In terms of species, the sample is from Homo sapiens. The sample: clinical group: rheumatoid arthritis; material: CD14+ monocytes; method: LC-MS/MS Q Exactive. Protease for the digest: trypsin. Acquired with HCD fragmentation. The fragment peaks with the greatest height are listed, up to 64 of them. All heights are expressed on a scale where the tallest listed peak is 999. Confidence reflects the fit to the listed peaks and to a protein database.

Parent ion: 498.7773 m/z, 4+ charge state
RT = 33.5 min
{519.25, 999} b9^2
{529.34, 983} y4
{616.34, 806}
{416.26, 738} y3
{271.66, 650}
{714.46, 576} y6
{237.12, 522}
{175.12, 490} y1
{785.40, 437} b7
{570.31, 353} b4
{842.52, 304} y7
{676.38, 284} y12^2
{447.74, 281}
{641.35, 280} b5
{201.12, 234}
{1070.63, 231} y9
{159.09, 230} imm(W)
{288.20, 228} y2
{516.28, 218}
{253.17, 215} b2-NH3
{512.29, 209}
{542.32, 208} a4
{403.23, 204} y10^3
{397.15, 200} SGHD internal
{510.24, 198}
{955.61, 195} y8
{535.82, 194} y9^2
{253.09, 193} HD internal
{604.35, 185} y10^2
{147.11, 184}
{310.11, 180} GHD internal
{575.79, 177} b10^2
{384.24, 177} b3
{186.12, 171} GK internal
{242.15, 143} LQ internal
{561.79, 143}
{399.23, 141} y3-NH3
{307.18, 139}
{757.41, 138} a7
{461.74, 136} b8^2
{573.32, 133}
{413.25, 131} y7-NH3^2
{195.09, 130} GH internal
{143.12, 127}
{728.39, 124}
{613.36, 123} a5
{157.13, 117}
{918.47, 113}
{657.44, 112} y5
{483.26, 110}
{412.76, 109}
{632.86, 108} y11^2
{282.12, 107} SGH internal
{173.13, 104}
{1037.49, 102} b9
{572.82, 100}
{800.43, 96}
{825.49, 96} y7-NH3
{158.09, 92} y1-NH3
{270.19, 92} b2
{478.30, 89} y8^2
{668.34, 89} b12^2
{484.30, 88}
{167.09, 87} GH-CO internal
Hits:
* LRNWASGHDLQGKLQLR (99%)
Mods: none | Molecular formula: C87H142N30O24 | Theoretical neutral mass: 1991.0813 Da | Intensity explained: 68% | Protein: NADH dehydrogenase [ubiquinone] 1 alpha subcomplex subunit 7 (NDUFA7, O95182) | Protein positions: 11-27 | Organism: Homo sapiens | Measured neutral mass: 1991.080 Da